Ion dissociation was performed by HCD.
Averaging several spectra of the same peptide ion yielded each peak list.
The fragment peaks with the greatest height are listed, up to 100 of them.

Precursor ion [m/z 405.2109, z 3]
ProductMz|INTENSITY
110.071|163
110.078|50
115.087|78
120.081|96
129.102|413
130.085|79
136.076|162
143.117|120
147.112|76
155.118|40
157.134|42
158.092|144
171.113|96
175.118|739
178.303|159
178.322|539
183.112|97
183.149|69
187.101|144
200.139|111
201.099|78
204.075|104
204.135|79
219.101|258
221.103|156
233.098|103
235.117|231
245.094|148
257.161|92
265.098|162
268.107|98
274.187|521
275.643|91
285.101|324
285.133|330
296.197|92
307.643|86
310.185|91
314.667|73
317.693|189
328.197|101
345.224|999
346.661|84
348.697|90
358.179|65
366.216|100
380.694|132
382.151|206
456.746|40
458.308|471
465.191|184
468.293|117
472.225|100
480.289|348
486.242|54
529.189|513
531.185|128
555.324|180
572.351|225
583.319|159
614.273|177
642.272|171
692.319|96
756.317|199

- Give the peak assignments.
  y1 +R at 175.118, y2 +V at 274.187, y3 +A at 345.224, y4 +I at 458.308, y5 +N at 572.351, b2 +M(ox)H at 285.101, b3 +P at 382.151, b4 +M(ox) at 529.189, b4++ at 265.098, b5 +L at 642.272, b6 +N at 756.317, y1-NH3 at 158.092, y2-NH3 at 257.161, y3-NH3 at 328.197, y5-NH3 at 555.324, b2-CH4SO at 221.103, b4-CH4SO at 465.191, b6-CH4SO at 692.319, a5 at 614.273, int AV-CO at 143.117, int AV at 171.113, int HP at 235.117, int PM(ox) at 245.094, int PM(ox)L at 358.179, int PM(ox)LN at 472.225, imm H at 110.071

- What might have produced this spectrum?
  1. M(ox)HPM(ox)LNIAVR [0.99]

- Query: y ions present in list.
  y1, y2, y3, y4 and y5.

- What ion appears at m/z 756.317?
  Identity of m/z 756.317: b6 - the first 6 residues (MHPMLN), charge 1+.

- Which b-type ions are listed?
  b2, b3, b4, b5 and b6.

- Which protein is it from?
  Nus factor SuhB (suhB, P0ADG4), residues 1 to 10.